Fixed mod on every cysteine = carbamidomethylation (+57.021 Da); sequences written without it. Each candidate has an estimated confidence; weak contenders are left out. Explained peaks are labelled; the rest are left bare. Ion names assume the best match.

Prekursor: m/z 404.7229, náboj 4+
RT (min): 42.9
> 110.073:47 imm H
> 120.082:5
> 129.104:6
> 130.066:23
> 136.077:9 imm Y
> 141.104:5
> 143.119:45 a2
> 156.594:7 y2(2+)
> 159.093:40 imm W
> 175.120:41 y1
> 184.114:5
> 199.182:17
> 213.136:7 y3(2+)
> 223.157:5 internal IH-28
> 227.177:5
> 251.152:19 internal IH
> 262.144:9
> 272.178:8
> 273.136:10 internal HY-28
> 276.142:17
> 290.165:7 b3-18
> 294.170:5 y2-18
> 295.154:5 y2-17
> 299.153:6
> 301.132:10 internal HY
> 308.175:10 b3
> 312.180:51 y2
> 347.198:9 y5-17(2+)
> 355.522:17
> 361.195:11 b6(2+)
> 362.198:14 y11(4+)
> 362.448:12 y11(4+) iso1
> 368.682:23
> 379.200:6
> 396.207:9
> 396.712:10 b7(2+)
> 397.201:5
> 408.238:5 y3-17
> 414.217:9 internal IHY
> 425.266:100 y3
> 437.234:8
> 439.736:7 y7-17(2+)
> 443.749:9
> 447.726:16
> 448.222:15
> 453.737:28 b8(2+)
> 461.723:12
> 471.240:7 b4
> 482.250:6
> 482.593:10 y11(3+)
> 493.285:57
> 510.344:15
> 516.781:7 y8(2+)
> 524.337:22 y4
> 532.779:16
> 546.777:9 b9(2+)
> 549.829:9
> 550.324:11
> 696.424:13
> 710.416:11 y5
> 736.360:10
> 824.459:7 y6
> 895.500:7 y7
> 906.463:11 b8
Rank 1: GIHYLHANWVLHR
Probability correct: 99%
Also possible: none in contention
Formula: C76H110N24O16
Mass error: +5.8 ppm
Neutral mass: 1614.862 Da

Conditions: The sample under study is from Homo sapiens. Tandem mass spectra were obtained by HCD.